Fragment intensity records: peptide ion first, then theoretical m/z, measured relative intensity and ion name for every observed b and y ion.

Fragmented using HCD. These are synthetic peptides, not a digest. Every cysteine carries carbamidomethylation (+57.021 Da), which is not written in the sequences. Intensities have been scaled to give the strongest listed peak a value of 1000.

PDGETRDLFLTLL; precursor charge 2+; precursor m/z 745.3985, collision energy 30
    pk 132.102 81 y_1
    pk 213.087 270 b_2
    pk 245.186 757 y_2
    pk 270.108 54 b_3
    pk 346.234 108 y_3
    pk 386.167 108 b_7++
    pk 399.151 135 b_4
    pk 442.709 351 b_8++
    pk 459.318 27 y_4
    pk 516.243 1000 b_9++
    pk 572.785 784 b_10++
    pk 623.309 838 b_11++
    pk 656.300 54 b_6
    pk 679.851 135 b_12++
    pk 771.327 162 b_7
    pk 884.411 378 b_8
    pk 1031.479 703 b_9
    pk 1091.646 54 y_9
    pk 1144.563 757 b_10
    pk 1245.611 595 b_11
    pk 1277.710 81 y_11
    pk 1358.695 54 b_12
    pk 1392.737 81 y_12

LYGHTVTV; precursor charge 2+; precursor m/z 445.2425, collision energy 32
    pk 110.071 300 imm(H)
    pk 118.086 860 y_1
    pk 219.134 1000 y_2
    pk 277.155 130 b_2
    pk 286.645 80 b_5++
    pk 471.235 220 b_4
    pk 556.309 70 y_5
    pk 572.283 290 b_5
    pk 613.330 240 y_6
    pk 671.351 330 b_6
    pk 772.399 150 b_7
    pk 776.394 230 y_7

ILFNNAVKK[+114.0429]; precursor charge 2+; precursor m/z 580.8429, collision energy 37
    pk 227.175 460 b_2
    pk 261.156 190 y_1
    pk 389.251 1000 y_2
    pk 394.225 40 y_6++
    pk 488.319 330 y_3
    pk 524.301 60 y_8++
    pk 559.356 230 y_4
    pk 673.399 270 y_5
    pk 787.442 290 y_6
    pk 934.510 350 y_7
    pk 1047.595 80 y_8

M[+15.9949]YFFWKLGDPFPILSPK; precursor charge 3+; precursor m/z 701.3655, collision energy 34
    pk 147.113 80 y_1
    pk 244.166 440 y_2
    pk 311.106 360 b_2
    pk 327.713 170 y_6++
    pk 331.198 340 y_3
    pk 401.247 20 y_7++
    pk 444.282 180 y_4
    pk 449.773 60 y_8++
    pk 458.174 360 b_3
    pk 545.265 20 b_8++
    pk 557.366 70 y_5
    pk 605.243 50 b_4
    pk 654.419 1000 y_6
    pk 656.387 130 y_12++
    pk 749.427 60 y_13++
    pk 791.322 50 b_5
    pk 801.487 90 y_7
    pk 822.961 30 y_14++
    pk 896.495 50 y_15++
    pk 898.540 610 y_8
    pk 978.027 10 y_16++
    pk 1013.567 60 y_9
    pk 1032.501 20 b_7
    pk 1070.588 240 y_10
    pk 1183.672 200 y_11
    pk 1204.550 50 b_9
    pk 1311.767 50 y_12
    pk 1497.846 20 y_13